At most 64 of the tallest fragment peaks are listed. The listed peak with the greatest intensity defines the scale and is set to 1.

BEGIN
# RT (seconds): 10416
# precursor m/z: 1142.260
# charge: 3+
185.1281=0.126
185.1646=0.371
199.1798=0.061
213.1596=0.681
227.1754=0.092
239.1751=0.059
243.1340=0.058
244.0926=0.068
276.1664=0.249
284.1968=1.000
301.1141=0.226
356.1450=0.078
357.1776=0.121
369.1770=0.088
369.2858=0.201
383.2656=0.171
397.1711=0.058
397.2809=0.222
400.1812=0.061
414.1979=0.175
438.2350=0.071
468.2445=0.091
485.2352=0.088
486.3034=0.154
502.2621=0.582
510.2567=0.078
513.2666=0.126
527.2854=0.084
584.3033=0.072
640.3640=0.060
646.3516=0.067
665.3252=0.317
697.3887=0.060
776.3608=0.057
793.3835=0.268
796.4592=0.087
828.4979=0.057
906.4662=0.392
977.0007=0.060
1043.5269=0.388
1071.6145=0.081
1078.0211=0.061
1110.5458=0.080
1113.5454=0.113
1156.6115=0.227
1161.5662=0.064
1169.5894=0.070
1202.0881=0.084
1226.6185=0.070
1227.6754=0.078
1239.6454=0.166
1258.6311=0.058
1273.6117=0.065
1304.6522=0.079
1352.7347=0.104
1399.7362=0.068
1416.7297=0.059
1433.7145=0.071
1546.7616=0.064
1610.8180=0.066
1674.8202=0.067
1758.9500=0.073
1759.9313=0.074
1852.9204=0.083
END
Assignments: 185.13 -> internal AI; 185.16 -> a2; 199.18 -> internal II-CO; 213.16 -> b2; 227.18 -> internal II; 243.13 -> internal EI; 244.09 -> internal NE; 276.17 -> y2; 284.20 -> b3; 301.11 -> internal GNE; 357.18 -> internal NEI; 369.29 -> a4; 383.27 -> internal VAIV; 397.28 -> b4; 400.18 -> internal VGNE; 414.20 -> internal GNEI; 485.24 -> y4-NH3; 502.26 -> y4; 513.27 -> y8-H2O++; 665.33 -> y5; 776.36 -> y6-NH3; 793.38 -> y6; 796.46 -> b8; 906.47 -> y7; 1043.53 -> y8; 1156.61 -> y9; 1202.09 -> y20++; 1226.62 -> y21-CH4SO++; 1239.65 -> y10-CH4SO; 1258.63 -> y21++; 1352.73 -> y11-CH4SO; 1416.73 -> y11; 1610.82 -> y13-CH4SO; 1674.82 -> y13
Top candidate: IVAIVGNEIILASDVNEQ[Deamidated]ELM[Oxidation]LHLQYPETR
ID confidence: 0.60
Other contenders: IVAIVGNEIILASDVN[Deamidated]EQELM[Oxidation]LHLQYPETR [0.20]
These differ only in where the modification sits.
Taxon: Chlorobaculum tepidum
Observed mass: 3423.758 Da

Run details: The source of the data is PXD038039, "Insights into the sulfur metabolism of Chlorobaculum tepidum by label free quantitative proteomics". Sample species: Chlorobaculum tepidum TLS. Conditions of this sample: material: whole cell lysate; time: 40 hours post incubation. Proteins were digested with trypsin. These are HCD spectra.